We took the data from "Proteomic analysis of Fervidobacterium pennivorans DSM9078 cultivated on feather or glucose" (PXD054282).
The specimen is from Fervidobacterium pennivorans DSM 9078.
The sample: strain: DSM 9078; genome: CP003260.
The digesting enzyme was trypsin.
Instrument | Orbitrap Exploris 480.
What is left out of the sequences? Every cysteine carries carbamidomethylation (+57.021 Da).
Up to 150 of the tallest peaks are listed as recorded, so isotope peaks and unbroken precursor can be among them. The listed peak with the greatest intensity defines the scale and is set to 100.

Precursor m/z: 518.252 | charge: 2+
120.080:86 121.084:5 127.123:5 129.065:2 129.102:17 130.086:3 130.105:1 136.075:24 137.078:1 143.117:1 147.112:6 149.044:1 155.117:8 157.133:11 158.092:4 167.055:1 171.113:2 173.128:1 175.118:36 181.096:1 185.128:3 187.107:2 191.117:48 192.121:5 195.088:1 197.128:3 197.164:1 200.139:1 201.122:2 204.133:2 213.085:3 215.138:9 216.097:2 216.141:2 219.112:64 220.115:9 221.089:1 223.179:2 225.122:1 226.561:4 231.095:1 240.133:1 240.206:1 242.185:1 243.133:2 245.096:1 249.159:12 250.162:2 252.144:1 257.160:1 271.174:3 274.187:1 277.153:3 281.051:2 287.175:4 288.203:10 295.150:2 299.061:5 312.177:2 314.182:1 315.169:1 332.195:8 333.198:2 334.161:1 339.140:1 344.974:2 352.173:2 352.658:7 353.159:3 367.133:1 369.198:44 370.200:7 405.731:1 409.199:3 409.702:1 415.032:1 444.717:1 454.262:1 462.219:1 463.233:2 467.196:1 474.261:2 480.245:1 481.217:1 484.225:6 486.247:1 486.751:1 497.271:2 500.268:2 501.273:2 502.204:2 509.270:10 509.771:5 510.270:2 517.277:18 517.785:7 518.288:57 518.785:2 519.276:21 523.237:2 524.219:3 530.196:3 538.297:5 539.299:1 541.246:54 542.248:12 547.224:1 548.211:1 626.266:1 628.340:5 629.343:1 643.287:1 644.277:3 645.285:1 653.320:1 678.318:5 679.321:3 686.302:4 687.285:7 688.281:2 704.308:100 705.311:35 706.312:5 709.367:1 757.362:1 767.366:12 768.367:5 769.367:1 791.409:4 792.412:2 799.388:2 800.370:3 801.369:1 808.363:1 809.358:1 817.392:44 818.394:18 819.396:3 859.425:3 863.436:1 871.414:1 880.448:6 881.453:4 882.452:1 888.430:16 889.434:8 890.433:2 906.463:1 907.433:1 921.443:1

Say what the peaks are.
175.118 (y1 +R) | 312.177 (y2 +H) | 369.198 (y3 +G) | 484.225 (y4 +D) | 541.246 (y5 +G) | 704.308 (y6 +Y) | 352.658 (y6^2) | 817.392 (y7 +I) | 409.199 (y7^2) | 888.430 (y8 +A) | 444.717 (y8^2) | 219.112 (b2 +FA) | 332.195 (b3 +I) | 158.092 (y1-17) | 295.150 (y2-17) | 352.173 (y3-17) | 467.196 (y4-17) | 523.237 (y5-18) | 524.219 (y5-17) | 686.302 (y6-18) | 687.285 (y6-17) | 799.388 (y7-18) | 800.370 (y7-17) | 314.182 (b3-18) | 191.117 (a2) | 157.133 (internal-AI-28) | 185.128 (internal-AI) | 195.088 (internal-GH) | 221.089 (internal-YG) | 249.159 (internal-IY-28) | 277.153 (internal-IY) | 367.133 (internal-GDGH) | 120.080 (immonium F) | 136.075 (immonium Y) | 121.084 (immonium F 13C) | 137.078 (immonium Y 13C) | 192.121 (a2 13C) | 220.115 (b2 13C) | 250.162 (internal-IY-28 13C) | 333.198 (b3 13C) | 353.159 (y6^2 13C) | 370.200 (y3 13C) | 409.702 (y7^2 13C) | 542.248 (y5 13C) | 705.311 (y6 13C) | 706.312 (y6 13C2) | 801.369 (y7-17 13C) | 818.394 (y7 13C) | 819.396 (y7 13C2) | 889.434 (y8 13C) | 890.433 (y8 13C2)

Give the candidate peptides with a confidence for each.
FAIYGDGHR
How sure: near certain

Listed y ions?
y1, y2, y3, y4, y5, y6, y7 and y8.

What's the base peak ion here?
It is y6 at m/z 704.308: the last 6 residues (YGDGHR), charge 1+.

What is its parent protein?
Glycosidase (Ferpe_0279, H9UA77), residues 168 to 176.

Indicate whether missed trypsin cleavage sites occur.
Missed sites: 0.